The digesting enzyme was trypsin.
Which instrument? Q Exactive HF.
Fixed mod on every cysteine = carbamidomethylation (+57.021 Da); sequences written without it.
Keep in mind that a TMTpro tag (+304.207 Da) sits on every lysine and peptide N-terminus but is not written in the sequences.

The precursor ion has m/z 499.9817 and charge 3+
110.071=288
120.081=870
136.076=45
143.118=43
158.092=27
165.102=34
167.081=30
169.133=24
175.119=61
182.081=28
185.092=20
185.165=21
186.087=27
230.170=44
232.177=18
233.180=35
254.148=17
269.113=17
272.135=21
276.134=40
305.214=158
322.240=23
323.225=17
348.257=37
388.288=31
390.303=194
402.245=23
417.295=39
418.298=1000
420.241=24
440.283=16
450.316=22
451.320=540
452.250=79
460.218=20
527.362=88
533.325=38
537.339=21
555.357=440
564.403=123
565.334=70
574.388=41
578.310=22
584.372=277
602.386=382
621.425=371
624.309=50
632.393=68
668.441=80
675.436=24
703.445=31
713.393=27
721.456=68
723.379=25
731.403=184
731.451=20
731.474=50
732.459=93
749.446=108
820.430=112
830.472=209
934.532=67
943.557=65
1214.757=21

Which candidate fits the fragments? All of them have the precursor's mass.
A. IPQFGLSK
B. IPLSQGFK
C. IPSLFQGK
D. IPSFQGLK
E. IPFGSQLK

IPSFQGLK, listed as D. Matched b and y ions stand at 2 for A, 2 for B, 3 for C, 7 for D and 4 for E.

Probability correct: 99%
Peak identities: 120.081 -> immonium F, 158.092 -> QG-CO internal, 167.081 -> PS-H2O internal, 185.092 -> PS internal, 186.087 -> QG internal, 276.134 -> FQ internal, 305.214 -> cleaved tag, 390.303 -> a1, 418.298 -> b1, 451.320 -> y1, 460.218 -> PSFQ internal, 564.403 -> y2, 574.388 -> a3, 584.372 -> b3-H2O, 602.386 -> b3, 621.425 -> y3, 721.456 -> a4, 731.474 -> y4-H2O, 732.459 -> y4-NH3, 749.446 -> b4, 934.532 -> b6
Likely interfering peptide: LHLVESLLNR (3+), giving 175.119 -> y1, 402.245 -> y3, 555.357 -> b2, 668.441 -> b3, 731.403 -> y6, 830.472 -> y7, 943.557 -> y8